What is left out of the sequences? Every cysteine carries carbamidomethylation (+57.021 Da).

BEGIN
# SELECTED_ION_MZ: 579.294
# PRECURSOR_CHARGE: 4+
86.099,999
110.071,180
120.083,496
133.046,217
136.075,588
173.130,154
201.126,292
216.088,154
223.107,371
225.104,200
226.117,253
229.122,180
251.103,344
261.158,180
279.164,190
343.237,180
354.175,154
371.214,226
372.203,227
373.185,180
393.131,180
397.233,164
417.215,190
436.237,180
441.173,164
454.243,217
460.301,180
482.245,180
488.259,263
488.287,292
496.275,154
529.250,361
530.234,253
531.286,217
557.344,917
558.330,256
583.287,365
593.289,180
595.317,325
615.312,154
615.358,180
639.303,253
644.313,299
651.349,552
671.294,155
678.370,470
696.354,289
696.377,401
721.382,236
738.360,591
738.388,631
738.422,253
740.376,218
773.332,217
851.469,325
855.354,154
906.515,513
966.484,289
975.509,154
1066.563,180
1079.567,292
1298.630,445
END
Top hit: LSGSHLTPLCYSFISYVQNK (prob. 99%)
Mods: only the fixed ones; Matched intensity: 43%; Cleavages seen: 12 of 19; Protein match: Fanconi anemia group I protein (FANCI, Q9NVI1); Position in protein: 1200-1219; Order not fixed by the main ion series: L1-S2, G3-H5, P8-L9, S12-F13, V17-Q18, N19-K20
Matched peaks: imm L/I = 86.099, imm H = 110.071, imm F = 120.083, imm C(cam) = 133.046, imm Y = 136.075, a(2) = 173.130, b(2) = 201.126, y(2) = 261.158, a(5) = 454.243, b(5) = 482.245, y(4) = 488.287, b(6) = 595.317, b(11)(2+) = 615.312, y(5) = 651.349, b(7)-H2O = 678.370, b(7) = 696.377, y(6) = 738.388, y(7) = 851.469, b(9) = 906.515, b(10) = 1066.563, b(12)-H2O = 1298.630

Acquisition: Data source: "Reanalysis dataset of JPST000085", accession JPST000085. Organism(s): Homo sapiens. Deep single-shot proteome profiling of a human induced pluripotent stem cell line using a two-meter monolithic silica C18 capillary column without prefractionation. There are no experimental groups; runs appear to be repeated analyses of three samples. The sample: strain: 585A1 induced pluripotent stem cell line; material: cells. The sample was digested using trypsin. Recorded on TripleTOF 5600.